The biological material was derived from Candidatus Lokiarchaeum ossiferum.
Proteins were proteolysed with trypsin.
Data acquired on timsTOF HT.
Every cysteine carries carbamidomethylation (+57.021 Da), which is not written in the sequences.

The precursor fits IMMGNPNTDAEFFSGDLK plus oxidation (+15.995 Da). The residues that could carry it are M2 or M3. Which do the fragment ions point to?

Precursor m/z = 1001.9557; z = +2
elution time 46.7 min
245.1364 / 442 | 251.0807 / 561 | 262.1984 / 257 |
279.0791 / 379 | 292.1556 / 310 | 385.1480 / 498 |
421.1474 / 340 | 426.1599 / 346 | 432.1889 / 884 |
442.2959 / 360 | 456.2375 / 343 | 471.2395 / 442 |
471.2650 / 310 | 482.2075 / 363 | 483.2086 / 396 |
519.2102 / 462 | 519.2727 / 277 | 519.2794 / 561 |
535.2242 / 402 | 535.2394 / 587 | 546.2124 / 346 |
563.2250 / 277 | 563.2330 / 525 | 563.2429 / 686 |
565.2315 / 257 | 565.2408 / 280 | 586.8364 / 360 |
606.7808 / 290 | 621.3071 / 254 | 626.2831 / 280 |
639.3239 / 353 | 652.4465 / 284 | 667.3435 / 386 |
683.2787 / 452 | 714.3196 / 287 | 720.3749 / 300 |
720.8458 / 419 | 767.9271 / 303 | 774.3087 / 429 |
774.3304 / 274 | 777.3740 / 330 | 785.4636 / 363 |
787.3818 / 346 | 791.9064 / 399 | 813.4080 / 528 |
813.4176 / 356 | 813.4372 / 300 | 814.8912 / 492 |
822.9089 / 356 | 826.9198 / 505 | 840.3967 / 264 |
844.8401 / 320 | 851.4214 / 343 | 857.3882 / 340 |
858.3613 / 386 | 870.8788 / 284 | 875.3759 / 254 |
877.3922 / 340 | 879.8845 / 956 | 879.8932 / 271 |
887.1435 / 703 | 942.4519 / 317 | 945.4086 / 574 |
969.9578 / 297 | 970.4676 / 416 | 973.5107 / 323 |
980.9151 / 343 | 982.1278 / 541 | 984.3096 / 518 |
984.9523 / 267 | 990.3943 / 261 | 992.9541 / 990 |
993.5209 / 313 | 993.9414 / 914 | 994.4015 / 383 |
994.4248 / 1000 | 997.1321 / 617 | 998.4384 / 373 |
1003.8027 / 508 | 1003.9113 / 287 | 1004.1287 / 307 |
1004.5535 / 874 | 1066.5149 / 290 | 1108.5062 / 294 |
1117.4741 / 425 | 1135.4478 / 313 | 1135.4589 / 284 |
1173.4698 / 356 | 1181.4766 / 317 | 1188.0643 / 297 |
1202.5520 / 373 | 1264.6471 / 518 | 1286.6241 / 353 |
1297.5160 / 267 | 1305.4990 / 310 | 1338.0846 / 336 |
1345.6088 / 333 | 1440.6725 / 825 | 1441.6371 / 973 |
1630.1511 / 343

The observation of b2 at 245.1364 and y16 2+ at 879.8845 is consistent with M3 and inconsistent with M2. The site is M3, and the peptide is written IMM(+15.99)GNPNTDAEFFSGDLK.

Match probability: 98%
Peak identities: 992.9541 parent-H2O 2+ | 879.8845 y16 2+ | 1440.6725 y13 | 535.2394 a5 | 945.4086 y17 2+ | 519.2794 y5 | 563.2330 b5 | 245.1364 b2 | 720.8458 y13 2+ | 970.4676 parent-CH4SO 2+ iso1 | 858.3613 b8-NH3 | 813.4176 y7 | 1173.4698 b11-NH3 | 546.2124 b5-NH3 | 942.4519 y8 | 969.9578 parent-CH4SO 2+ | 606.7808 y11-NH3 2+ | 870.8788 y16-H2O 2+ | 774.3304 b7 | 990.3943 b9 | 875.3759 b8